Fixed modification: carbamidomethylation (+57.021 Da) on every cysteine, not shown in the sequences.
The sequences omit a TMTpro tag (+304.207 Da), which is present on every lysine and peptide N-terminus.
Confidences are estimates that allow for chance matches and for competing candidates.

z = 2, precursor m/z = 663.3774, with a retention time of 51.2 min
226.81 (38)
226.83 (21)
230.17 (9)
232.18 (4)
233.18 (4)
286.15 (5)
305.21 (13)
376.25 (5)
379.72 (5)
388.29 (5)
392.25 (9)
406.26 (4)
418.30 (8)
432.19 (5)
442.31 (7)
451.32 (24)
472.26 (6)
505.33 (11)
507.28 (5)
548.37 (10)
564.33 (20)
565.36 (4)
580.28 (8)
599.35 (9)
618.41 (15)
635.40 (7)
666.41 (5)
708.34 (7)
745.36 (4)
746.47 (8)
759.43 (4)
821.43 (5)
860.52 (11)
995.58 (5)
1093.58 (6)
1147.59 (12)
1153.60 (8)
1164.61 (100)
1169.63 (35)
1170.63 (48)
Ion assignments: 286.15: y2-17, 305.21: intact tag, 392.25: b1, 505.33: b2, 580.28: y5, 618.41: b3, 708.34: y6, 746.47: b4, 821.43: y7, 860.52: b6
ID: SILQGGYQR
Conf.: 0.99
Mods: only the fixed ones
Chemical formula: C52[13C]7H97N15[15N]2O17
Precursor mass error: -1.6 ppm
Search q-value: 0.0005
Organism: Bdellovibrio bacteriovorus
Observed mass: 1324.740 Da
Residues the ladder does not order: Y7-R9

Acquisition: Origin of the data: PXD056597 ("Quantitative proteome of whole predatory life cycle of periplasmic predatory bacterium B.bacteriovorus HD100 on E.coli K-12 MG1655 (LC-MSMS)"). Material from Bdellovibrio bacteriovorus HD100 was analysed. Conditions of this sample: strain: HD100 and K-12 MG1655; material: cell pellet; genotype: wild type; medium: Ca/HEPES buffer. enzyme=trypsin. Instrument used: Orbitrap Fusion Lumos.